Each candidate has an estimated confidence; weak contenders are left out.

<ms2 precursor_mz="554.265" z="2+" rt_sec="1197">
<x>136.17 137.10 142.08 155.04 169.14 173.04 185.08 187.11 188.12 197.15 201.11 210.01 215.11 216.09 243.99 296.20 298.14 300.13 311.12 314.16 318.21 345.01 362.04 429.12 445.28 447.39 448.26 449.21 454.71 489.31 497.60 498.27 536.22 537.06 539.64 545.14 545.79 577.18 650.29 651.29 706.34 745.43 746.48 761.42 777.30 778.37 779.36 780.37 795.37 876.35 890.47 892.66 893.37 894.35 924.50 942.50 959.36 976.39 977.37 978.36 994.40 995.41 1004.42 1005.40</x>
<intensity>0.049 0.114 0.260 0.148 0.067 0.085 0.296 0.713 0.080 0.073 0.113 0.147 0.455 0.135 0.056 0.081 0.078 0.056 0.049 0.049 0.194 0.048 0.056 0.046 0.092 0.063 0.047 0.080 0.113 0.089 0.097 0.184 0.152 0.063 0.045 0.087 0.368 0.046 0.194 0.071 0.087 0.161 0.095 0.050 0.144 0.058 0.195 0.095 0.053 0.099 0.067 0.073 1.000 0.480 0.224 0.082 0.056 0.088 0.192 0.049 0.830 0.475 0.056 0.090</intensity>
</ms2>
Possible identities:
- ITNENSMYK[Label:13C(6)15N(2)] (prob. 99%)
Chemical formula: C40[13C]6H74N10[15N]2O17S; Calculated monoisotopic mass: 1106.5158 Da; Explained intensity: 61%; Bonds covered: 8 of 8; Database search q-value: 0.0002; From protein: Clathrin heavy chain (CHC1, P22137); Taxon: Saccharomyces cerevisiae; Observed mass: 1106.515 Da; Residues whose order the peaks leave open: none
Peak assignments: 136.17 -> Y immonium, 137.10 -> y1-18, 155.04 -> y1, 187.11 -> a2, 197.15 -> b2-18, 215.11 -> b2, 300.13 -> y2-18, 311.12 -> b3-18, 318.21 -> y2, 447.39 -> y7^2+, 449.21 -> y3, 536.22 -> y4, 537.06 -> y4 isotope, 545.14 -> precursor-18^2+, 650.29 -> y5, 651.29 -> y5 isotope, 761.42 -> y6-18, 779.36 -> y6, 780.37 -> y6 isotope, 876.35 -> y7-17, 893.37 -> y7, 894.35 -> y7 isotope, 976.39 -> y8-18, 977.37 -> y8-17, 978.36 -> y8-17 isotope, 994.40 -> y8, 995.41 -> y8 isotope

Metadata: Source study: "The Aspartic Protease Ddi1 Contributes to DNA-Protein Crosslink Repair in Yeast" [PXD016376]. Organism of origin: Saccharomyces cerevisiae. Chromatin pellets in 8 M urea, reduced/alkylated, Benzonase plus LysC then trypsin digestion, C18 desalting; 50 cm C18 nano-LC (nLC1000) on Orbitrap Fusion, HCD/EThcD fragmentation, ion-trap MS/MS, SILAC quantification. Experimental condition: material: chromatin fraction. The protease used was trypsin. Acquisition details: instrument Orbitrap Fusion, fragmentation HCD. Fragment m/z values are accurate only to about 0.5.